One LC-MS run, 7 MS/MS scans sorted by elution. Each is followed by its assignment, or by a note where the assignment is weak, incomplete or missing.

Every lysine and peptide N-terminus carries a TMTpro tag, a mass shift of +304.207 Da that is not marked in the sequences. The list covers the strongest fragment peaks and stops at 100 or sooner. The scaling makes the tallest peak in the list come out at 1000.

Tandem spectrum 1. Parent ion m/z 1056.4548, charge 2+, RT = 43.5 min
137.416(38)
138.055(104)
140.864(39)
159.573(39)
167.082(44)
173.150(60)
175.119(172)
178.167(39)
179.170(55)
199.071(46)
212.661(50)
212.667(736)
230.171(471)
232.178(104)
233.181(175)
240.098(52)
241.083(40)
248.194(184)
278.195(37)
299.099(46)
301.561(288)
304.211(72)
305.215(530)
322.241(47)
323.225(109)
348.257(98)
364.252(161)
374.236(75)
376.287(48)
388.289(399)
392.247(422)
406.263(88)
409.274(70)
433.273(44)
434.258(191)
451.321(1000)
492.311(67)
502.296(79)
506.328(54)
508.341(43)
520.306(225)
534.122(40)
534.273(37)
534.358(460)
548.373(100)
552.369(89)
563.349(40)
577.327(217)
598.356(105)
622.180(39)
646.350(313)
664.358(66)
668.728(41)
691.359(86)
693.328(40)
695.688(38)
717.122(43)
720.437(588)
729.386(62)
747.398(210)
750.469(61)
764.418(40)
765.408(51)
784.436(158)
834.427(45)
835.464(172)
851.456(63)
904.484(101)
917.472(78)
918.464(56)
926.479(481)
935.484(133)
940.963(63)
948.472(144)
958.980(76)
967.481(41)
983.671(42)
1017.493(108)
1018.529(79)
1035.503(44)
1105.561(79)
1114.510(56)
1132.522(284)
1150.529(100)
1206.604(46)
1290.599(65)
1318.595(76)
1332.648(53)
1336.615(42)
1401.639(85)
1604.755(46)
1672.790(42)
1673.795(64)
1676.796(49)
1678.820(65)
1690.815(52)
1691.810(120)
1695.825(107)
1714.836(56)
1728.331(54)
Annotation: 451.321 [y1], 598.356 [y2], 784.436 [y3], 392.247 [b1], 520.306 [b2], 577.327 [b3], 664.358 [b4], 765.408 [b5], 534.358 [y2-CH4SO], 720.437 [y3-CH4SO], 835.464 [y4-CH4SO], 502.296 [b2-H2O], 646.350 [b4-H2O], 747.398 [b5-H2O], 834.427 [b6-H3PO4], 948.472 [b7-H3PO4], 364.252 [a1], 492.311 [a2], 305.215 [tag ion]
Likeliest peptide: SQGSTS[+79.9663]NS[+79.9663]DWM[+15.9949]K (highly likely); SQGST[+79.9663]SNS[+79.9663]DWM[+15.9949]K (less likely)
Cleavages seen: 8 of 11 | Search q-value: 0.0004

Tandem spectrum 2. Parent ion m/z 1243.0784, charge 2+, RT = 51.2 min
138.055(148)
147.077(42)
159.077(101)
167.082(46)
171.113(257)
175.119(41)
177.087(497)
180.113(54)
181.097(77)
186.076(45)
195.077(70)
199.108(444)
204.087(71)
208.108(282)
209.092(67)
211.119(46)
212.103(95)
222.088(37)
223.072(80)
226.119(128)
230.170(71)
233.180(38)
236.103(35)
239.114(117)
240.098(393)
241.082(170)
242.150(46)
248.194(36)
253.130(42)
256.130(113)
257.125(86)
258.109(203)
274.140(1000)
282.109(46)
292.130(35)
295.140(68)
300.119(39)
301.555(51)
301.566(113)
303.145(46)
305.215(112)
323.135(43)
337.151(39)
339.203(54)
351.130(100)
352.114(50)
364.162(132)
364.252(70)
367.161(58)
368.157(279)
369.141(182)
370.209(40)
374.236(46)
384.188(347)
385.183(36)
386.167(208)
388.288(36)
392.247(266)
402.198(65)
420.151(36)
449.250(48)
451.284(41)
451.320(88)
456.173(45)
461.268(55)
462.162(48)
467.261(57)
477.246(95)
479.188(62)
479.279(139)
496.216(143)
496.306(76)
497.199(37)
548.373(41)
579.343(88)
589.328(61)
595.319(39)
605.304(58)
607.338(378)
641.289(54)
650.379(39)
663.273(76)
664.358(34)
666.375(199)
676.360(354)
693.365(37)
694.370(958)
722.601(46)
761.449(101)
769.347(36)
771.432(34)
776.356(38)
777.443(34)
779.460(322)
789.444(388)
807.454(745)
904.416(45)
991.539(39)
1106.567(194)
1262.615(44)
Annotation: 177.087 [y2], 274.140 [y3], 402.198 [y4], 392.247 [b1], 479.279 [b2], 607.338 [b3], 694.370 [b4], 807.454 [b5], 991.539 [b7], 1106.567 [b8], 159.077 [y2-H2O], 256.130 [y3-H2O], 384.188 [y4-H2O], 641.289 [y6-H2O], 769.347 [y7-H2O], 461.268 [b2-H2O], 589.328 [b3-H2O], 676.360 [b4-H2O], 789.444 [b5-H2O], 1262.615 [b10-H3PO4], 364.252 [a1], 451.284 [a2], 579.343 [a3], 666.375 [a4], 779.460 [a5], 171.113 [internal PT-CO], 181.097 [internal PT-H2O], 199.108 [internal PT], 226.119 [internal PQ], 240.098 [internal QE-H2O], 242.150 [internal QL], 257.125 [internal QQ], 258.109 [internal QE], 282.109 [internal PSD-H2O], 300.119 [internal PSD], 339.203 [internal PQL], 368.157 [internal QQE-H2O], 370.209 [internal QLQ], 386.167 [internal QQE], 467.261 [internal PQLQ], 595.319 [internal PQLQQ], 305.215 [tag ion]
Likeliest peptide: SSQSLPSDSS[+79.9663]PQLQQEQPTG (highly likely); SSQSLPSDS[+79.9663]SPQLQQEQPTG (less likely)
Cleavages seen: 10 of 19

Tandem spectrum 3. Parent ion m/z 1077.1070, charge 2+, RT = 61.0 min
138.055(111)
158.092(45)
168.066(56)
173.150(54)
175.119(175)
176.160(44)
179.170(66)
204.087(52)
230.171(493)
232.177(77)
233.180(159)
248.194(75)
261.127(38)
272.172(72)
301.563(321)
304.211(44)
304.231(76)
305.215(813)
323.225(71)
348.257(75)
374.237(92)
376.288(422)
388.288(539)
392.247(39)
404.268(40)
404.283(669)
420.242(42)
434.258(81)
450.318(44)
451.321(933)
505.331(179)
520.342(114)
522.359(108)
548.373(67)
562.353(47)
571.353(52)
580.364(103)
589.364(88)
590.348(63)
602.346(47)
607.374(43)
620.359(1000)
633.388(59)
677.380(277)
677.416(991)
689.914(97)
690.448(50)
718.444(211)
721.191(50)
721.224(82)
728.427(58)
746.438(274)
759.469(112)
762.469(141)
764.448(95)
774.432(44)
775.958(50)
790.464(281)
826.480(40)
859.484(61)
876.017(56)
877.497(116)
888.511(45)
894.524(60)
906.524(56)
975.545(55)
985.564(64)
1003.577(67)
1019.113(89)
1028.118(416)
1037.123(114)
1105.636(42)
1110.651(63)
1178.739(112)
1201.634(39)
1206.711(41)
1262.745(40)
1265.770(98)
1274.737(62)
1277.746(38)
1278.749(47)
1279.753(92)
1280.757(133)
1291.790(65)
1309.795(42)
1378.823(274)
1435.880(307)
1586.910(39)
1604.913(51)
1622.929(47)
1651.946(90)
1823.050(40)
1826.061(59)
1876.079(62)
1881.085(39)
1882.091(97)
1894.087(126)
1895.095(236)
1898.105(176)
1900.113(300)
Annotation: 451.321 [y1], 580.364 [y2], 677.416 [y3], 404.283 [b1], 505.331 [b2], 620.359 [b3], 677.380 [b4], 790.464 [b5], 877.497 [b6], 1309.795 [b7], 562.353 [y2-H2O], 746.438 [y4-H3PO4], 1178.739 [y5-H3PO4], 1265.770 [y6-H3PO4], 633.388 [y6-H3PO4²⁺], 1435.880 [y8-H3PO4], 718.444 [y8-H3PO4²⁺], 775.958 [y9-H3PO4²⁺], 1651.946 [y10-H3PO4], 826.480 [y10-H3PO4²⁺], 602.346 [b3-H2O], 859.484 [b6-H2O], 1291.790 [b7-H2O], 1378.823 [b8-H3PO4], 689.914 [b8-H3PO4²⁺], 1604.913 [b10-H3PO4], 376.288 [a1], 762.469 [a5], 1028.118 [parent-H3PO4²⁺], 520.342 [internal SK], 690.448 [internal GISK], 305.215 [tag ion]
Likeliest peptide: VTDGISKS[+79.9663]PEK (almost certain)
Cleavages seen: 10 of 10 | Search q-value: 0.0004

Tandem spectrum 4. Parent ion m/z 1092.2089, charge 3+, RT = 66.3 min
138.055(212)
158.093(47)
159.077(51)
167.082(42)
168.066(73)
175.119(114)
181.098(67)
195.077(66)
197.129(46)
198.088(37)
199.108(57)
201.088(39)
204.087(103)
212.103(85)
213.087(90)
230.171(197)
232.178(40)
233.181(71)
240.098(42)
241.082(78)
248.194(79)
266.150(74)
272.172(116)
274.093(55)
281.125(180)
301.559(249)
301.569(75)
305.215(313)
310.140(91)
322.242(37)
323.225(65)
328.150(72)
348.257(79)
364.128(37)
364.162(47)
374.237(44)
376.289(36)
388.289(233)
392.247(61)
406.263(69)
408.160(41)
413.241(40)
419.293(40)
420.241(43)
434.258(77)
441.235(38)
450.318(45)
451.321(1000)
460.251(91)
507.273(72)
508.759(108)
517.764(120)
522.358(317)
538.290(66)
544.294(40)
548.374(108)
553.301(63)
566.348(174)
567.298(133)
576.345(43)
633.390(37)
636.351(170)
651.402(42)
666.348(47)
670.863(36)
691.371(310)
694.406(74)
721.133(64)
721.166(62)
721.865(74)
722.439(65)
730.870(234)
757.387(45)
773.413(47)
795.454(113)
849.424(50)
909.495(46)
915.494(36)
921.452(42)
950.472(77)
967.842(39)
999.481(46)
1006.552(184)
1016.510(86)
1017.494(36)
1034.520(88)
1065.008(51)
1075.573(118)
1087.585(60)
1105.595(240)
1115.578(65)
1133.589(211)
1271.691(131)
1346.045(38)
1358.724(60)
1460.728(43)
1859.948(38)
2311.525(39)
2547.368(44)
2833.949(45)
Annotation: 451.321 [y1], 566.348 [y2], 694.406 [y3], 795.454 [y4], 909.495 [y5], 1006.552 [y6], 576.345 [b2], 691.371 [b3], 1034.520 [b7], 517.764 [b7²⁺], 1133.589 [b8], 567.298 [b8²⁺], 666.348 [b10²⁺], 1460.728 [b11], 730.870 [b11²⁺], 1075.573 [y7-H3PO4], 538.290 [y7-H3PO4²⁺], 1271.691 [y9-H3PO4], 636.351 [y9-H3PO4²⁺], 1358.724 [y10-H3PO4], 1016.510 [b7-H2O], 1017.494 [b7-NH3], 508.759 [b7-H2O²⁺], 1115.578 [b8-H2O], 721.865 [b11-H2O²⁺], 1105.595 [a8], 310.140 [internal PTE-H2O], 328.150 [internal PTE], 364.128 [internal PVS[+79.9663]], 441.235 [internal PTEI], 305.215 [tag ion]
Likeliest peptide: RDDGQASVPTEISGTSPVS[+79.9663]PNTQDK (almost certain)
Cleavages seen: 12 of 24

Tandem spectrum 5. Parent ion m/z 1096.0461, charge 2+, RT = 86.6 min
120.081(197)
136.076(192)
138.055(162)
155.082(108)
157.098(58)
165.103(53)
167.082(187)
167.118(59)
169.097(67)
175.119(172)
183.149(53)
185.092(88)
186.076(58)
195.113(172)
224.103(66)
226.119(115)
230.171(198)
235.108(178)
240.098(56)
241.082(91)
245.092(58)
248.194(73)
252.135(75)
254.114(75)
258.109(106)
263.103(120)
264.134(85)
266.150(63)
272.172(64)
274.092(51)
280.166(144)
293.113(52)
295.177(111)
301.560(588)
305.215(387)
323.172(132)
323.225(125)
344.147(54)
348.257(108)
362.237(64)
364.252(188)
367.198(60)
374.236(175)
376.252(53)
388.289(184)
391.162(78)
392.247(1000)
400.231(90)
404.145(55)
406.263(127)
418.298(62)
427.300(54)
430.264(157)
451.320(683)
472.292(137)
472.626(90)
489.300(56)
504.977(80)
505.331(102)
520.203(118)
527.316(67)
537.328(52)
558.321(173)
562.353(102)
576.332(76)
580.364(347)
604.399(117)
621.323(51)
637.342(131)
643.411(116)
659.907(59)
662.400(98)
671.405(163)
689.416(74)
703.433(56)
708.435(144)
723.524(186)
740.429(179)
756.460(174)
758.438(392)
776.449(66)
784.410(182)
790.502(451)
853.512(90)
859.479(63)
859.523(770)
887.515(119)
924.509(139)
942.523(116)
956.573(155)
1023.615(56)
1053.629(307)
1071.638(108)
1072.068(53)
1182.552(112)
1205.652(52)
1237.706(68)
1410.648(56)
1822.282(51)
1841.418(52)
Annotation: 451.320 [y1], 580.364 [y2], 790.502 [y4], 392.247 [b1], 489.300 [b2], 576.332 [b3], 689.416 [b4], 562.353 [y2-H2O], 859.523 [y5-H3PO4], 956.573 [y6-H3PO4], 1053.629 [y7-H3PO4], 527.316 [y7-H3PO4²⁺], 1237.706 [y9-H3PO4], 558.321 [b3-H2O], 671.405 [b4-H2O], 758.438 [b5-H3PO4], 942.523 [b7-H3PO4], 364.252 [a1], 305.215 [tag ion]
Likeliest peptide: SPSLS[+79.9663]PSPPS[+79.9663]PIEK (about even); SPSLSPS[+79.9663]PPS[+79.9663]PIEK (less likely)

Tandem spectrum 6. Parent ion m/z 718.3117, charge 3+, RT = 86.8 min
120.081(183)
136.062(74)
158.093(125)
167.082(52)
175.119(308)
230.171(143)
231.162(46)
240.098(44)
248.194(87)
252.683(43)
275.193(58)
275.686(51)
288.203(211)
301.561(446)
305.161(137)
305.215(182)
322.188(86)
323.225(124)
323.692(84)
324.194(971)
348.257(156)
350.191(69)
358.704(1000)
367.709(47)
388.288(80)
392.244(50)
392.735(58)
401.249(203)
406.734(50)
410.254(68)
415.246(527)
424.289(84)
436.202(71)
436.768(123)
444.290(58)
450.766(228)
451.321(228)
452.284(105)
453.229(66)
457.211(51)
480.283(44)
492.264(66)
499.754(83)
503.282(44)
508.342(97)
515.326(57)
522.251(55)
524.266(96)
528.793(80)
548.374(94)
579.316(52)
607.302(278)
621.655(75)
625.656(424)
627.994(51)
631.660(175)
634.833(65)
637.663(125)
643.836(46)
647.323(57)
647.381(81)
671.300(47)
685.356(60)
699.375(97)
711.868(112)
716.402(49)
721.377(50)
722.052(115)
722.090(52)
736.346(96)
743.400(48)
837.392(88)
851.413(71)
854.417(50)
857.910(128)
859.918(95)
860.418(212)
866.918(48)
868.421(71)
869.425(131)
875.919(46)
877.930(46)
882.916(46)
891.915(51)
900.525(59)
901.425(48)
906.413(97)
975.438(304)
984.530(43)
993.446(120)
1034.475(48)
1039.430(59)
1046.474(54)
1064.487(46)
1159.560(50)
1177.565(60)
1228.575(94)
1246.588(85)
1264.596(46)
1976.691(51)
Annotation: 175.119 [y1], 322.188 [y2], 453.229 [y3], 524.266 [y4], 671.300 [y5], 231.162 [b1²⁺], 647.381 [b3], 324.194 [b3²⁺], 499.754 [b6²⁺], 158.093 [y1-NH3], 305.161 [y2-NH3], 436.202 [y3-NH3], 607.302 [y5-CH4SO], 736.346 [y6-CH4SO], 837.392 [y7-CH4SO], 515.326 [b2-NH3], 716.402 [b4-H3PO4], 358.704 [b4-H3PO4²⁺], 415.246 [b5-H3PO4²⁺], 900.525 [b6-H3PO4], 450.766 [b6-H3PO4²⁺], 120.081 [immonium F], 305.215 [tag ion]
Likeliest peptide: RADS[+79.9663]LASS[+79.9663]TEM[+15.9949]AMFR (about even); RADS[+79.9663]LAS[+79.9663]STEM[+15.9949]AMFR (less likely); RADS[+79.9663]LASST[+79.9663]EM[+15.9949]AMFR (less likely)

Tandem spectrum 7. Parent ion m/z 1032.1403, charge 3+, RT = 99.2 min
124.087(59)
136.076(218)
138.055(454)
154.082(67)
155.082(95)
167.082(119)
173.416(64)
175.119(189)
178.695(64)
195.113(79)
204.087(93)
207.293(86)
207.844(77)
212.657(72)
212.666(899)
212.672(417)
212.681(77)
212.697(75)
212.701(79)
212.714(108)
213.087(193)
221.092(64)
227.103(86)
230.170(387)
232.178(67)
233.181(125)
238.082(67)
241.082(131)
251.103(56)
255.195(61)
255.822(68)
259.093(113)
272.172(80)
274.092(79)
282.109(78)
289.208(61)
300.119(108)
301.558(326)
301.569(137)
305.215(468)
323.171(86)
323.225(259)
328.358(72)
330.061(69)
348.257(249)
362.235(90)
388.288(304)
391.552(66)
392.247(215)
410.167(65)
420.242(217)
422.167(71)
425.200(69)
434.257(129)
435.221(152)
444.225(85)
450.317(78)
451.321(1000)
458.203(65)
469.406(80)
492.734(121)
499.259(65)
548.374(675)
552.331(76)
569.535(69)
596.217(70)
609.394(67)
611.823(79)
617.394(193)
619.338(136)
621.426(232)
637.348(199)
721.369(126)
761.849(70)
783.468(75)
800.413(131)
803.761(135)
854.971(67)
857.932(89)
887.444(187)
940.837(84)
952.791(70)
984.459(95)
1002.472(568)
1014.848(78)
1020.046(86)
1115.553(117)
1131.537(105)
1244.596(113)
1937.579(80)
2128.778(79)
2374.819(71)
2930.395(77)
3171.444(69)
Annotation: 451.321 [y1], 548.374 [y2], 392.247 [b1], 637.348 [b4], 800.413 [b5], 887.444 [b6], 1002.472 [b7], 1115.553 [b8], 1244.596 [b9], 617.394 [y3-H3PO4], 619.338 [b4-H2O], 984.459 [b7-H2O], 282.109 [internal PDS-H2O], 300.119 [internal PDS], 136.076 [immonium Y], 305.215 [tag ion]
Likeliest peptide: SASSYSDIEEIATPDSSAPS[+79.9663]S[+79.9663]PK (about even); SASSYSDIEEIATPDS[+79.9663]SAPSS[+79.9663]PK (less likely); SASSYSDIEEIATPDSS[+79.9663]APSS[+79.9663]PK (less likely); SASSYSDIEEIAT[+79.9663]PDSSAPSS[+79.9663]PK (less likely)

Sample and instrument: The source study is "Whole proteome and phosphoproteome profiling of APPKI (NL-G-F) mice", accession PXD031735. The biological material was derived from Mus musculus. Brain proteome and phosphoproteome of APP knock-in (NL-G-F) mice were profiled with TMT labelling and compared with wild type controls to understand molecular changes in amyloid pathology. Sample conditions: material: brain. The proteins had been digested by trypsin. The mass spectrometer used was Q Exactive HF, with HCD as the fragmentation method.